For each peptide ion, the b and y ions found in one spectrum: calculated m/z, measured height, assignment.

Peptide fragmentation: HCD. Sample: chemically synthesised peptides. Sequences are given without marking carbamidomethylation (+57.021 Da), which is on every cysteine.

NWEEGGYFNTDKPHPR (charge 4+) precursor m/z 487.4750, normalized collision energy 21
175.119;2 y1
272.172;8 y2
284.156;3 y7³⁺
301.130;31 b2
317.693;6 y5²⁺
322.170;5 y8³⁺
371.193;35 y9³⁺
375.206;18 y6²⁺
425.547;12 y10³⁺
425.730;26 y7²⁺
430.172;8 b3
444.555;7 y11³⁺
463.562;29 y12³⁺
482.752;100 y8²⁺
506.283;9 y4
506.576;12 y13³⁺
549.590;31 y14³⁺
556.286;73 y9²⁺
559.215;3 b4
611.617;9 y15³⁺
637.817;12 y10²⁺
666.328;8 y11²⁺
673.258;14 b6
694.839;23 y12²⁺
759.360;4 y13²⁺
836.321;17 b7

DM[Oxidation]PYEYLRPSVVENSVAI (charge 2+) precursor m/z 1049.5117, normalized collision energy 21
263.070;12 b2
523.186;6 b4
632.325;7 y6
652.228;12 b5
798.374;11 b13²⁺
855.396;18 b14²⁺
898.912;55 b15²⁺
918.481;56 y16²⁺
928.376;13 b7
948.446;59 b16²⁺
983.964;100 b17²⁺
1014.547;30 y10
1084.477;49 b8
1170.648;11 y11
1367.630;10 b11
1466.698;8 b12

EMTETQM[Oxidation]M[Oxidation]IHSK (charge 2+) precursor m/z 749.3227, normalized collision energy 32
147.113;21 y1
234.145;91 y2
261.090;56 b2
362.138;25 b3
371.204;100 y3
484.288;16 y4
504.236;24 y8²⁺
568.757;8 y9²⁺
619.281;40 y10²⁺
631.323;24 y5
684.801;11 y11²⁺
778.359;36 y6
906.417;31 y7
1007.465;62 y8
1136.507;15 y9
1237.555;29 y10
1264.501;8 b10